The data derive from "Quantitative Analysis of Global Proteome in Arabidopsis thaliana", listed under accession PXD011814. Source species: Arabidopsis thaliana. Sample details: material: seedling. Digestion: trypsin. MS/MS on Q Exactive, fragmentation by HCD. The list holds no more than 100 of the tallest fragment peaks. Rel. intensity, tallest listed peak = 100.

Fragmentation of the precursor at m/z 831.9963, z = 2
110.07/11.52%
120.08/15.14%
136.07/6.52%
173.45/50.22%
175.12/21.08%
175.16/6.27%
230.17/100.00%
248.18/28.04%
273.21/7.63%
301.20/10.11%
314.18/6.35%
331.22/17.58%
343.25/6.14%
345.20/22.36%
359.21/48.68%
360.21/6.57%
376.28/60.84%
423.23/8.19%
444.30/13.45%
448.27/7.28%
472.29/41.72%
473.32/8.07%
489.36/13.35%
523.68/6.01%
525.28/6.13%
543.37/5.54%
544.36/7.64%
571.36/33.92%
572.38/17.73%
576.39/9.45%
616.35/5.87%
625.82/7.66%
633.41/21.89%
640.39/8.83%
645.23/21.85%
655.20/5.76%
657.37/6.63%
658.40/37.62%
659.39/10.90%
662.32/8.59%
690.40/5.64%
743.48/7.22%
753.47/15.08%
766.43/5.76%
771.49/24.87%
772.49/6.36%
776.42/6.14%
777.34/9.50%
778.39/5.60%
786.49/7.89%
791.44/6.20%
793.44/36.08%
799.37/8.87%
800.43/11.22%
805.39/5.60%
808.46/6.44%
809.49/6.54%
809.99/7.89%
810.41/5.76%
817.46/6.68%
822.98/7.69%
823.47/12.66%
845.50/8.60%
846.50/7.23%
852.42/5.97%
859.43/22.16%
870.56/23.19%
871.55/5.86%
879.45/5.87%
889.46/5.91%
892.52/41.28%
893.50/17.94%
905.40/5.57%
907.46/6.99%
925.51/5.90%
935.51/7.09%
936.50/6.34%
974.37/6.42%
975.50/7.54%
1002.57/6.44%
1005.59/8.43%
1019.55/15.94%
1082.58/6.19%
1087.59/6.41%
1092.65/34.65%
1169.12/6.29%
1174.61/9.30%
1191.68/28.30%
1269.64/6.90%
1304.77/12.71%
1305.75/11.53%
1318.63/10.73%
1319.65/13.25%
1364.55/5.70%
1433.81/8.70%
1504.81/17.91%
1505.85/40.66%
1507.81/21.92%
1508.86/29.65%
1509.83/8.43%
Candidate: (+229.16)-EIVSIVC(+57.02)GSLK(+229.16) 99%
Theoretical neutral mass: 1661.9792 Da
Precursor error: -0.7 ppm
Matched intensity: 47%
Bonds covered: 10 of 10
Peak identities: y1 376.28 | y2 489.36 | y3 576.39 | y4 633.41 | y5 793.44 | y6 892.52 | y7 1005.59 | y8 1092.65 | y9 1191.68 | y10 1304.77 | b1 359.21 | b2 472.29 | b3 571.36 | b4 658.40 | b5 771.49 | b6 870.56 | b8 1087.59 | b9 1174.61 | y5-NH3 776.42 | b4-H2O 640.39 | b5-H2O 753.47 | a1 331.22 | a2 444.30 | a3 543.37 | p-H2O²⁺ 822.98 | p-NH3²⁺ 823.47 | whole tag 230.17